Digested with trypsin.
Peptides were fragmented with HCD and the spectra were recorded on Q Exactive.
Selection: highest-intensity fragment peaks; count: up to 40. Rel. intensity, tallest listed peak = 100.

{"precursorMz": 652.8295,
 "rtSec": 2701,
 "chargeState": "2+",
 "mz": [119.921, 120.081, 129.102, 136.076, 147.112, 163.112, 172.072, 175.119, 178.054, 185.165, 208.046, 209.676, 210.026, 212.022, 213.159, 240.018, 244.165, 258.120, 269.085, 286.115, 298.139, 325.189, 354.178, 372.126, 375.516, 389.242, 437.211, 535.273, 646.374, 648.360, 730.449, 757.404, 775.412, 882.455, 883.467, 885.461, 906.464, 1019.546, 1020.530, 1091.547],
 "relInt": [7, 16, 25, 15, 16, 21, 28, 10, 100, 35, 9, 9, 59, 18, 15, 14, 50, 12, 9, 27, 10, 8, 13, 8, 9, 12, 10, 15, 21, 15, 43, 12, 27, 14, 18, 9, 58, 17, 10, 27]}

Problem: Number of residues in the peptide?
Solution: The peptide is 12 residues long.

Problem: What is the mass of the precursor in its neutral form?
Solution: With 1.00728 as the proton mass, (m/z − 1.00728) × 2 = 1303.644 Da.

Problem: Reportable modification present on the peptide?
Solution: None.

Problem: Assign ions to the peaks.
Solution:
ion	m/z
y1 +K	147.11
y3 +LE	389.24
y6 +GSL	646.37
y7 +E	775.41
y8 +M	906.46
y9 +I	1019.55
b2 +NG	172.07
b3 +N	286.12
y1-H2O	129.10
y7-H2O	757.40
b3-NH3	269.09
a3	258.12

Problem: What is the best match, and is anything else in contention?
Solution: NGNIMEGSLLEK [firm, 99%]

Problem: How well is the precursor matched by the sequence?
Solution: Error in ppm: +0.2 (calculated m/z 652.8294).

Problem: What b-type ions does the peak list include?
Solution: b2 and b3.